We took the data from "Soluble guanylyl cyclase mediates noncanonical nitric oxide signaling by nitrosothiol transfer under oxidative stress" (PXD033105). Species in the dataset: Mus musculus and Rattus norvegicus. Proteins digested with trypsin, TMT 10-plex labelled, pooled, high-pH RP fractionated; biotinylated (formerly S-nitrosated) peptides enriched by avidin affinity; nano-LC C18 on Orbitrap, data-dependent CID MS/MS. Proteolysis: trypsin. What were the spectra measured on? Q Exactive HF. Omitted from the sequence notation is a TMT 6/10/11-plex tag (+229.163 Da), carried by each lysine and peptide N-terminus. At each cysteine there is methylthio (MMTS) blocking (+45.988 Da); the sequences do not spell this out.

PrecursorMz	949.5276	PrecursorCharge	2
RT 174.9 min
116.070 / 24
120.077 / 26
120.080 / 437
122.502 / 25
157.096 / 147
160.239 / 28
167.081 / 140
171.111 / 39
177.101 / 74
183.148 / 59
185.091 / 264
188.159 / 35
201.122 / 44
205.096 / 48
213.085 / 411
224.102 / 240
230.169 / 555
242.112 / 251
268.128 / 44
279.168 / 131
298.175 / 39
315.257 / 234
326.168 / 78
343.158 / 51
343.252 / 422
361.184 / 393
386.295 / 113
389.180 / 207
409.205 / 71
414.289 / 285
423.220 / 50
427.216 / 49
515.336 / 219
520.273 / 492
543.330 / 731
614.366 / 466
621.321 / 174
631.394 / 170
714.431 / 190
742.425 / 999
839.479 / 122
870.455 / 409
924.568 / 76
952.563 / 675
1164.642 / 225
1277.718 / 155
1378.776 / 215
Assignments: 279.168 (y2) | 423.220 (y4) | 520.273 (y5) | 621.321 (y6) | 343.252 (b1) | 414.289 (b2) | 543.330 (b3) | 614.366 (b4) | 742.425 (b5) | 839.479 (b6) | 952.563 (b7) | 1164.642 (b9) | 1277.718 (b10) | 1378.776 (b11) | 315.257 (a1) | 386.295 (a2) | 515.336 (a3) | 714.431 (a5) | 924.568 (a7) | 157.096 (internal PS-28) | 167.081 (internal PS-18) | 177.101 (internal GF-28) | 185.091 (internal PS) | 205.096 (internal GF) | 213.085 (internal PD) | 224.102 (internal PSG-18) | 242.112 (internal PSG) | 326.168 (internal LPD) | 343.158 (internal TPSG) | 389.180 (internal PSGF) | 427.216 (internal PDIT) | 120.080 (imm F) | 230.169 (intact tag)
Candidate peptides: {"LAEAQPLPDITPSGFL": 0.99}
From protein: Aryl hydrocarbon receptor (Ahr, P41738)
Species: Rattus norvegicus
Measured neutral mass: 1897.041 Da